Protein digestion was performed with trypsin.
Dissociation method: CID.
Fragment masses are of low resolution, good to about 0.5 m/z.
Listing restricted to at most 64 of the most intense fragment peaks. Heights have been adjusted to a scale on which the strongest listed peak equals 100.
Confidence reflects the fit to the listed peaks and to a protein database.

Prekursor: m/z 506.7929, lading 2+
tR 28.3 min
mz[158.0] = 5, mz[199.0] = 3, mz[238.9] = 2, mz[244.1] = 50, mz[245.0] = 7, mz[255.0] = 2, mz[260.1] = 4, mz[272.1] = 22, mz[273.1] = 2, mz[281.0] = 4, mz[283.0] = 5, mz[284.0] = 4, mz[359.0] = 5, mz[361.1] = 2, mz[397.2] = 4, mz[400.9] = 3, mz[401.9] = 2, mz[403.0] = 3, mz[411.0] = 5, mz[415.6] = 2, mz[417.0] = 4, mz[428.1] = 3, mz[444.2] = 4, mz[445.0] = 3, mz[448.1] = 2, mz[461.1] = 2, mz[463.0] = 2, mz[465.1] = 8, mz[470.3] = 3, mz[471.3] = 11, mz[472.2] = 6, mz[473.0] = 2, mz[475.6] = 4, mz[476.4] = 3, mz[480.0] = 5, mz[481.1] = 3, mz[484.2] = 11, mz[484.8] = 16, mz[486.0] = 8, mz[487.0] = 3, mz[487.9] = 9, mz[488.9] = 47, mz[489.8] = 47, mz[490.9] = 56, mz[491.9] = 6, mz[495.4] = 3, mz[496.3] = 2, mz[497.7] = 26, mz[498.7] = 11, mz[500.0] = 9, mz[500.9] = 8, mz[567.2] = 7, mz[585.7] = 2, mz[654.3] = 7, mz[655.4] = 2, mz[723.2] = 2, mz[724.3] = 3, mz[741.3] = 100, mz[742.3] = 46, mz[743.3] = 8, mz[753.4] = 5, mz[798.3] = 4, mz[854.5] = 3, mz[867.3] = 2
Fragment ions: y2 at 260.1, y3 at 397.2, y5 at 567.2, y6 at 654.3, y7 at 741.3, y8 at 854.5, b2 at 272.1, b3 at 359.0, b7 at 753.4, y7-NH3 at 724.3, b4-H2O at 428.1, a2 at 244.1, precursor-H2O^2 at 497.7, y6 iso1 at 655.4, y7 iso1 at 742.3
Candidates:
1) [Carbamidomethyl]-TISSGIHLK (confidence 65%)
Precursor neutral mass: 1011.571 Da